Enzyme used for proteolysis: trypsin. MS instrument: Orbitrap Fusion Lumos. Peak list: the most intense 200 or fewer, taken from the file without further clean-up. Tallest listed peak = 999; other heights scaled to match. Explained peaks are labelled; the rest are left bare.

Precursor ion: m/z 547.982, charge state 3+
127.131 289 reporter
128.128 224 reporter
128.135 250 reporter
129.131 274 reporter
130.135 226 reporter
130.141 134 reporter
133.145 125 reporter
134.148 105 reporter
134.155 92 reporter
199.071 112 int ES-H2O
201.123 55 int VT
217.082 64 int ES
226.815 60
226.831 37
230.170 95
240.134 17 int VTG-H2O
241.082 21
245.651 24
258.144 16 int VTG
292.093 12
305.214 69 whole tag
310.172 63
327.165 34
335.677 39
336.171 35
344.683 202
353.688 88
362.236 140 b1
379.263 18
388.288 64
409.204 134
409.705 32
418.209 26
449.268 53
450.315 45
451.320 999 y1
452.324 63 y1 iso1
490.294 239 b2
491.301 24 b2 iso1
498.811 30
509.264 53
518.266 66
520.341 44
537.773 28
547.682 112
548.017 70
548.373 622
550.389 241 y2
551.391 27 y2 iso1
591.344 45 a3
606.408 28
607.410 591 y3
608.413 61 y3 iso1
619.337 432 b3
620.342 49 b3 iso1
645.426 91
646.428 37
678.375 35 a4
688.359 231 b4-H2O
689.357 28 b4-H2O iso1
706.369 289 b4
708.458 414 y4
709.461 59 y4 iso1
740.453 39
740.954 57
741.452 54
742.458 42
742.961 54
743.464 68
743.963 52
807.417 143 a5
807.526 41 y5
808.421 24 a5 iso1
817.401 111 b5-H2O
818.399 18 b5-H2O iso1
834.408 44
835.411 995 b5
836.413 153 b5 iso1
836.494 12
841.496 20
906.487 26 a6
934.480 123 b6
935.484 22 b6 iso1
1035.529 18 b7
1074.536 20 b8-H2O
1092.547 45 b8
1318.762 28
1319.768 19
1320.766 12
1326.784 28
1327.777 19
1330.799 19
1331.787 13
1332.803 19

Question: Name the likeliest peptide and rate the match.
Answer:
- (tmtpro)-GQESEVTGVK(tmtpro) | firm

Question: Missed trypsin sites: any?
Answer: No, none.

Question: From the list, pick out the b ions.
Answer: b1, b2, b3, b4, b5, b6, b7 and b8.